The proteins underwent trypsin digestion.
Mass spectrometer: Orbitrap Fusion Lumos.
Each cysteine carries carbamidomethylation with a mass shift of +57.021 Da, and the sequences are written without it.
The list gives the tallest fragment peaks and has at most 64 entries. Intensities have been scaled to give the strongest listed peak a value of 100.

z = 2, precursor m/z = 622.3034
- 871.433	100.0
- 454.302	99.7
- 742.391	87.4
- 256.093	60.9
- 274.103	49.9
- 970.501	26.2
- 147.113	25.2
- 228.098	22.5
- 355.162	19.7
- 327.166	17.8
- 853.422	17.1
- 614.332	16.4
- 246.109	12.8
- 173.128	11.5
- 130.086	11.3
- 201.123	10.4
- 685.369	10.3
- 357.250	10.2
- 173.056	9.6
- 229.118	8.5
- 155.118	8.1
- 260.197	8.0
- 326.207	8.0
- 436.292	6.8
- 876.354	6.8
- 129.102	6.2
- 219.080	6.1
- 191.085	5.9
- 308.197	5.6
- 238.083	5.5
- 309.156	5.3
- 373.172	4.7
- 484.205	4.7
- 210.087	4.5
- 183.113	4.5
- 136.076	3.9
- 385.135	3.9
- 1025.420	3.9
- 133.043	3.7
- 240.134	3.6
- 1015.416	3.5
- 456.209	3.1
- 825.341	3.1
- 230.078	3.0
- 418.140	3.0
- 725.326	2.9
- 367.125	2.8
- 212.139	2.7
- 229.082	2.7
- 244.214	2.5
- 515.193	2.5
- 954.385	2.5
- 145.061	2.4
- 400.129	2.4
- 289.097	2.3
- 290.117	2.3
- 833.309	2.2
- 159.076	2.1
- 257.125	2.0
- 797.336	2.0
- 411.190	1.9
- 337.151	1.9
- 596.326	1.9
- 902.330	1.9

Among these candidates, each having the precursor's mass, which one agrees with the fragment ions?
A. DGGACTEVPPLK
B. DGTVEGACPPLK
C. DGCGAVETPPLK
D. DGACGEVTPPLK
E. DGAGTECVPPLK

B, DGTVEGACPPLK.

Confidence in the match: 0.99
Annotation: 129.102 y1-H2O, 130.086 y1-NH3, 133.043 immonium C(cam), 145.061 a2, 147.113 y1, 159.076 int. GT, 173.056 b2, 173.128 int. TV-CO, 183.113 int. TV-H2O, 201.123 int. TV, 229.118 int. VE, 246.109 a3, 256.093 b3-H2O, 260.197 y2, 274.103 b3, 289.097 int. GAC, 308.197 int. PPL, 355.162 b4-H2O, 357.250 y3, 373.172 b4, 418.140 int. EGAC, 436.292 y4-H2O, 454.302 y4, 484.205 b5-H2O, 614.332 y5, 685.369 y6, 742.391 y7, 853.422 y8-H2O, 871.433 y8, 970.501 y9